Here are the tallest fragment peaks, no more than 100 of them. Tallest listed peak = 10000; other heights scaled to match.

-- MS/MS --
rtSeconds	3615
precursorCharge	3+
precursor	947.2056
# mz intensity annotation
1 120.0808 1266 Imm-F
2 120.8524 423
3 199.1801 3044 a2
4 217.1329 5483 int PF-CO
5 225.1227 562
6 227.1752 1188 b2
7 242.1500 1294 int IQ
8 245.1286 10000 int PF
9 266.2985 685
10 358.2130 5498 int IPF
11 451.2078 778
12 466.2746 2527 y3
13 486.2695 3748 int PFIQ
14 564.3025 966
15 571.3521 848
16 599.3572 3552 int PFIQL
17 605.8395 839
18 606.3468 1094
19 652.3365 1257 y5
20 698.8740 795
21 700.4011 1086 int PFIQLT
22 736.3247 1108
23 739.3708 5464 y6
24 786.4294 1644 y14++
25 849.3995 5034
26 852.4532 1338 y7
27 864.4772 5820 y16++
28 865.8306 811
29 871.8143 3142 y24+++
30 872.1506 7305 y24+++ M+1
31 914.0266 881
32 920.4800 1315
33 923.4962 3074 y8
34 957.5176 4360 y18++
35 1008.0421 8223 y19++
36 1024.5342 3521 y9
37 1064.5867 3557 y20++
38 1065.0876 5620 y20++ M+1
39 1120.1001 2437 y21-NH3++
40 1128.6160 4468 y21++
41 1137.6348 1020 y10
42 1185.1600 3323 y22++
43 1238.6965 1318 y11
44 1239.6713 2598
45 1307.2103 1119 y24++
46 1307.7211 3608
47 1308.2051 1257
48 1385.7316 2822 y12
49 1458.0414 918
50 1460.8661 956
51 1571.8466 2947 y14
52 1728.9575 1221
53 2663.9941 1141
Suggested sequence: LIPFIQLTSVGVSVFTLTALSADRYK
Probability: 99%
Mods: none; Monoisotopic mass: 2838.5895 Da; Precursor error: +1.9 ppm; Bonds covered: 17 of 25; Species: Homo sapiens; Observed mass: 2838.595 Da; Order not shown by the fragments: P3-F4, S9-V10, G11-V12, S13-V14, A22-D23, R24-K26

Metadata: This sample is of Homo sapiens origin. Proteolysis was carried out with trypsin. Fragmentation by HCD.